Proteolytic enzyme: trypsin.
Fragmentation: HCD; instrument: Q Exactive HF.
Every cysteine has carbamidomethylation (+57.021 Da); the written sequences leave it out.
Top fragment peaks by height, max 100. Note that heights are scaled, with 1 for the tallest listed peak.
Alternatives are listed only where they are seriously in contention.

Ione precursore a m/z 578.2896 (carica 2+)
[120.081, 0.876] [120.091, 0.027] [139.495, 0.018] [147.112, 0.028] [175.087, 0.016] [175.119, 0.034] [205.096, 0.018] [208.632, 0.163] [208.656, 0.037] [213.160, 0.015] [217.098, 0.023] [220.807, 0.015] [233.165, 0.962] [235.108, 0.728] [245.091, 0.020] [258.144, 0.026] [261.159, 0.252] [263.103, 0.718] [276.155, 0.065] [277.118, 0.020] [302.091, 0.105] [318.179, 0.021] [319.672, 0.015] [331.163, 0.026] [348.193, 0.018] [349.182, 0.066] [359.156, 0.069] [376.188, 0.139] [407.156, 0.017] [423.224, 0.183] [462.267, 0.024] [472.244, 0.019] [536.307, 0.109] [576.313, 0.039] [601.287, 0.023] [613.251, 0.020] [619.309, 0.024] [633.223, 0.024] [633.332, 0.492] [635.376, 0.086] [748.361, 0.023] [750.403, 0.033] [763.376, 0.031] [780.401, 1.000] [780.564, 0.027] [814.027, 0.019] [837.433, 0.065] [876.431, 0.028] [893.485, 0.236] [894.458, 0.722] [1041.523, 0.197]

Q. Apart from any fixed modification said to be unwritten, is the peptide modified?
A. None to report.

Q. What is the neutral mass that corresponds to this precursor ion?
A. Applying (m/z − 1.00728) × 2 yields 1154.565 Da.

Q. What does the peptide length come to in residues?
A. 10 amino acid residues.

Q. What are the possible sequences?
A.
* DFIFGNLSSR (highly likely)

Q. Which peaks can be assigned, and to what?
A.
| m/z | ion |
|---|---|
| 120.081 | imm(F) |
| 175.119 | y1 |
| 205.096 | FG internal |
| 235.108 | a2 |
| 245.091 | b2-H2O |
| 263.103 | b2 |
| 348.193 | a3 |
| 349.182 | y3 |
| 376.188 | b3 |
| 462.267 | y4 |
| 576.313 | y5 |
| 633.332 | y6 |
| 763.376 | y7-NH3 |
| 780.401 | y7 |
| 876.431 | b8-H2O |
| 893.485 | y8 |
Further peaks fit a co-eluting peptide: LFGSDVLFEK (2+), giving y1 147.112, b2 261.159, y2 276.155, b3 318.179, y3 423.224, y4 536.307, b6 619.309, y5 635.376, y6 750.403, y7 837.433, y8 894.458, y9 1041.523